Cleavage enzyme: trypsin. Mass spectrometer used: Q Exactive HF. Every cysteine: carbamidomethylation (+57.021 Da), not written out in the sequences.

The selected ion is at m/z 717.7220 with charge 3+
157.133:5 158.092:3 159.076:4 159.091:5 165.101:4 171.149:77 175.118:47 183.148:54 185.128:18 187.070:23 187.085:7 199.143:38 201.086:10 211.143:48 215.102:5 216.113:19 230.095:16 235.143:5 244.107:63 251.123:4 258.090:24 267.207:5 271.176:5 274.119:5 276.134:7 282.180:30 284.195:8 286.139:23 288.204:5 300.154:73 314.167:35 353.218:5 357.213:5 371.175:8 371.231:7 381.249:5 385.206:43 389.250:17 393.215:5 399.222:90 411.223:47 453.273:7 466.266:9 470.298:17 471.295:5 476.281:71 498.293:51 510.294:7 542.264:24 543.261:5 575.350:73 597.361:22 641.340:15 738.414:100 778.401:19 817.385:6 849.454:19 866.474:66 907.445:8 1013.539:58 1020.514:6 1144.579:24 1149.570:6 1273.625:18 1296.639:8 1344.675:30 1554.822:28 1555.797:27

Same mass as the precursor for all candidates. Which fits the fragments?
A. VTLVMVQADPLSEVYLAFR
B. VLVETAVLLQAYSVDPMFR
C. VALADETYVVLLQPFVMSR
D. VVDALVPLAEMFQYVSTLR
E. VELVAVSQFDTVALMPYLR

D - VVDALVPLAEMFQYVSTLR. Number of matched b and y ions: 1 for A, 2 for B, 2 for C, 16 for D and 2 for E.

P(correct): 99%
Labelled peaks: 157.13 = int. AL-CO | 158.09 = y1-NH3 | 159.08 = int. DA-CO | 171.15 = a2 | 175.12 = y1 | 183.15 = int. PL-CO | 185.13 = int. AL | 187.07 = int. DA | 199.14 = b2 | 201.09 = int. AE | 211.14 = int. PL | 215.10 = int. VD | 271.18 = y2-NH3 | 276.13 = int. FQ | 282.18 = int. PLA | 284.20 = int. ALV | 286.14 = int. VDA | 288.20 = y2 | 300.15 = int. DAL | 314.17 = b3 | 357.21 = a4 | 381.25 = int. ALVP | 385.21 = b4 | 389.25 = y3 | 399.22 = int. VDAL | 411.22 = int. PLAE | 470.30 = a5 | 476.28 = y4 | 498.29 = b5 | 542.26 = int. PLAEM | 575.35 = y5 | 597.36 = b6 | 738.41 = y6 | 849.45 = y7-NH3 | 866.47 = y7 | 1013.54 = y8 | 1144.58 = y9 | 1273.63 = y10 | 1344.68 = y11
Probable second peptide in the scan: GWIPCLEFELEHGFVYR, charge 3, m/z 718.02; its peaks: 244.11 = b2 | 641.34 = y5 | 778.40 = y6 | 907.45 = y7 | 1149.57 = y9 | 1296.64 = y10